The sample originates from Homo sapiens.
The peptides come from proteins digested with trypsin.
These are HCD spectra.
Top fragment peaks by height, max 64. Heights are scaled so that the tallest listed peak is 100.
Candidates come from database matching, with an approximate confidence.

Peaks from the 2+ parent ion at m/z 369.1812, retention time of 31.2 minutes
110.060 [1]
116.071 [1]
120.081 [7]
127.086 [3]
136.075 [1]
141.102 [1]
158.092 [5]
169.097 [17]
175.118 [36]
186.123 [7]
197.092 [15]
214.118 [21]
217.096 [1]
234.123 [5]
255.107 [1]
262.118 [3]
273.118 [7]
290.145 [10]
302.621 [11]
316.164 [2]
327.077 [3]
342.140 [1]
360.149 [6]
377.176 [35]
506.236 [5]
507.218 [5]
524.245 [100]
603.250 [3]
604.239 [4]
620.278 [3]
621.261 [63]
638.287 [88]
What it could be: {"VNFSDR": "99%"}
Modifications: none | Calculated monoisotopic mass: 736.3504 Da | Precursor mass error: -3.5 ppm | Bond coverage: 5 of 5 | Source protein: Fermitin family homolog 2 (FERMT2, Q96AC1) | Species: Homo sapiens | Neutral mass: 736.348 Da | Order not shown by the fragments: none
Peak identities:
- 175.118: y1
- 290.145: y2
- 377.176: y3
- 524.245: y4
- 638.287: y5
- 214.118: b2
- 158.092: y1-NH3
- 273.118: y2-NH3
- 360.149: y3-NH3
- 506.236: y4-H2O
- 507.218: y4-NH3
- 620.278: y5-H2O
- 621.261: y5-NH3
- 197.092: b2-NH3
- 186.123: a2
- 234.123: internal NF-CO
- 262.118: internal NF
- 120.081: immonium F